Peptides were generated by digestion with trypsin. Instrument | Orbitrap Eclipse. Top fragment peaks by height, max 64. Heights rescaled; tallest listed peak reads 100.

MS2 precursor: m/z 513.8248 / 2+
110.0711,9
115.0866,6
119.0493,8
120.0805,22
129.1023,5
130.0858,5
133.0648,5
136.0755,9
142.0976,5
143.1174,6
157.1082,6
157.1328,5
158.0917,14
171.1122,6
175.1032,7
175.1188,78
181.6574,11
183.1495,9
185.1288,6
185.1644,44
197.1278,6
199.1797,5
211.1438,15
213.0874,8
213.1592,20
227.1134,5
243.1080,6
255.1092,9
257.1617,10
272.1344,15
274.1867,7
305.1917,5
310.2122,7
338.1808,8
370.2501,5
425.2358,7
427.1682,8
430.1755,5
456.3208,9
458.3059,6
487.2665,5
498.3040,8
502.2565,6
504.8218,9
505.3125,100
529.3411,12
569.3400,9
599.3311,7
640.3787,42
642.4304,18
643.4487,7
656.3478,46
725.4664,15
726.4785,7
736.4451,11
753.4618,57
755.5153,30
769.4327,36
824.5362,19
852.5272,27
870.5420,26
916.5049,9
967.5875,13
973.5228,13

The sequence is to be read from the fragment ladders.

Precursor record: m/z 513.8248 | charge 2+ | neutral mass 1025.635 Da.

From a start of water plus a proton (19.018), the y ions read from the C-terminal end:
y1 175.1188: +156.1010 = R
y2 274.1867: +99.0679 = V
y4 458.3059: +184.1192 = a mass that would fit A + L/I
y5 529.3411: +71.0352 = A
y6 642.4304: +113.0893 = L/I
y7 755.5153: +113.0849 = L/I
y8 870.5420: +115.0267 = D
End of the y ladder to MH+: 156.10 = R

b series, read from the N-terminus, starting from a proton (1.007):
b2 272.1344: +271.1271 = a mass that would fit D + R
b4 498.3040: +226.1696 = possibly L/I + L/I
b5 569.3400: +71.0360 = A
b6 640.3787: +71.0387 = A
b7 753.4618: +113.0831 = L/I
b8 852.5272: +99.0654 = V
Between the last b ion and the whole peptide (MH+ - H2O): 156.10 = R

So the match is RDILAALVR, and its mass works out to 1025.635 Da. Caveat: nothing in these steps tells L from I.

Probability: 99%
Peak assignments:
- y1-18, 157.1082
- int(LA-28), 157.1328
- y1-17, 158.0917
- y1, 175.1188
- int(LA), 185.1288
- b2-17, 255.1092
- y2-17, 257.1617
- b2, 272.1344
- y2, 274.1867
- y3-17, 370.2501
- y4, 458.3059
- b4, 498.3040
- precursor-18(2+), 504.8218
- precursor-17(2+), 505.3125
- y5, 529.3411
- b5, 569.3400
- b6, 640.3787
- y6, 642.4304
- a7, 725.4664
- b7-17, 736.4451
- b7, 753.4618
- y7, 755.5153
- a8, 824.5362
- b8, 852.5272
- y8, 870.5420
Likely also present: LVIGANGFLGSHVTR (3+, m/z 514.29): b2 213.1592, y6 656.3478, y7 769.4327, y8 916.5049, y9 973.5228